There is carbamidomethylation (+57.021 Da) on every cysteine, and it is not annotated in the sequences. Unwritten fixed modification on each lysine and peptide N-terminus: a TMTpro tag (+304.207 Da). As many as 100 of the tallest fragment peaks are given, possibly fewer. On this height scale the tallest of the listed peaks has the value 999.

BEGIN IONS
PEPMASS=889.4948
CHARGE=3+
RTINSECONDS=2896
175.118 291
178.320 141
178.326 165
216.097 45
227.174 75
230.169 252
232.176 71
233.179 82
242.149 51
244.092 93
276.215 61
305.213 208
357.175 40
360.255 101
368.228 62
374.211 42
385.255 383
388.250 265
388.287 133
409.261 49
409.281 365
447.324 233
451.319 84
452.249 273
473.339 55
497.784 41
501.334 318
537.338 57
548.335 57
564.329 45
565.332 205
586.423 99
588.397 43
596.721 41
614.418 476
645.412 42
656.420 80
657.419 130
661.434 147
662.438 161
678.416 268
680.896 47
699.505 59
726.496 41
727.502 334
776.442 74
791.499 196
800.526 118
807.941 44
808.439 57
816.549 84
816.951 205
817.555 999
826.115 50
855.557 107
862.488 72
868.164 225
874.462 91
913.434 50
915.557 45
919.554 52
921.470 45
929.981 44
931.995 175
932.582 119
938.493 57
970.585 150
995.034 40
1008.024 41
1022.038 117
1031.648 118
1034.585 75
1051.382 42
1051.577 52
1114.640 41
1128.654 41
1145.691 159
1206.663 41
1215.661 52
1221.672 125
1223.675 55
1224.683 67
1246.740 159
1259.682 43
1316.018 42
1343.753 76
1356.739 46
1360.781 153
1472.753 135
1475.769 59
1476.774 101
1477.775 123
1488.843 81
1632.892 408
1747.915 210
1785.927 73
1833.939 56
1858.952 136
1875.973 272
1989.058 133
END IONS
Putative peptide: M[+15.9949]ILIQDGSQNTNVDKPLR, 0.99
PTMs: oxidation on M1
Chemical formula: C102[13C]14H198N28[15N]4O36S
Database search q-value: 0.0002
Taxon: Homo sapiens
Neutral mass: 2665.463 Da
Assigned peaks: 175.12: y1 +R, 385.26: y3 +PL, 817.56: y4 +K, 409.28: y4(2+), 932.58: y5 +D, 1031.65: y6 +V, 1145.69: y7 +N, 1246.74: y8 +T, 1360.78: y9 +N, 680.90: y9(2+), 1488.84: y10 +Q, 1632.89: y12 +GS, 816.95: y12(2+), 1747.92: y13 +D, 874.46: y13(2+), 1875.97: y14 +Q, 938.49: y14(2+), 1989.06: y15 +I, 995.03: y15(2+), 1051.58: y16(2+) +L, 452.25: b1 +M[+15.9949], 565.33: b2 +I, 678.42: b3 +L, 791.50: b4 +I, 919.55: b5 +Q, 1034.59: b6 +D, 368.23: y3-17, 800.53: y4-17, 915.56: y5-17, 1343.75: y9-17, 807.94: y12-18(2+), 808.44: y12-17(2+), 1858.95: y14-17, 929.98: y14-17(2+), 501.33: b2-64, 614.42: b3-64, 727.50: b4-64, 855.56: b5-64, 970.59: b6-64, 1114.64: b8-64, 1356.74: b10-64, 1785.93: b14-64, 537.34: a2, 868.16: p-64(3+), 216.10: int(SQ), 227.17: int(IL), 242.15: int(IQ), 244.09: int(QD), 357.18: int(IQD), 548.34: int(DK), 305.21: tag ion

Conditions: This sample is of Homo sapiens origin. Conditions of this sample: strain: SK-N-BE(2)C; material: cells; medium: DMEM with 10% fetal bovine serum; mixed conditions: Regorafenib vs DMSO vehicle, DHODH shRNA knockdown vs LacZ control; fraction: fraction 7. Protease for the digest: trypsin. The instrument in this experiment was Orbitrap Fusion Lumos; ions were fragmented by HCD.